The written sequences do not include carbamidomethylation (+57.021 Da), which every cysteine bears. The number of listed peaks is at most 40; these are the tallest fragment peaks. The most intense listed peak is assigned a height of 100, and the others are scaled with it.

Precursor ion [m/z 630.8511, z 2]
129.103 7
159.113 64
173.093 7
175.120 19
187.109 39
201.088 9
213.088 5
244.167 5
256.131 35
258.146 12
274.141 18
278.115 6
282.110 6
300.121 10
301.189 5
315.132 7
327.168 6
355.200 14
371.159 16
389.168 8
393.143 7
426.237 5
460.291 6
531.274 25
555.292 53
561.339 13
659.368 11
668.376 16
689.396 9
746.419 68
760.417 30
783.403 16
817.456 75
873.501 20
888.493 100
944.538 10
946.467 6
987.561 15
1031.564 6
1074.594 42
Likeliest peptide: SVSVAAGQTATLR (confidence 0.99)
PTMs: none; Formula: C52H93N17O19; Theoretical neutral mass: 1259.6834 Da; Error: +3.4 ppm; Matched intensity: 67%; Bonds covered: 9 of 12; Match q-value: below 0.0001
Matched peaks: 175.120 y1+ +R, 460.291 y4+ +ATL, 561.339 y5+ +T, 689.396 y6+ +Q, 746.419 y7+ +G, 817.456 y8+ +A, 888.493 y9+ +A, 987.561 y10+ +V, 1074.594 y11+ +S, 187.109 b2+ +SV, 274.141 b3+ +S, 256.131 b3-H2O+, 355.200 b4-H2O+, 426.237 b5-H2O+, 783.403 b9-H2O+, 159.113 a2+, 173.093 TA internal, 258.146 SVA internal
Probable second peptide in the scan: AENYDIPPADR (2+, m/z 630.80): 201.088 b2+, 315.132 b3+, 555.292 y5+, 668.376 y6+, 946.467 y8+

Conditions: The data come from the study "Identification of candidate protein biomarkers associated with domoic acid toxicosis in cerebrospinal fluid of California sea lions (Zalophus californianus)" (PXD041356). Derived from Zalophus californianus. Conditions of this sample: material: cerebrospinal fluid; setting: stranded animals in rehabilitation, collected post-mortem. Cleavage enzyme: trypsin. Acquired on Orbitrap Fusion Lumos.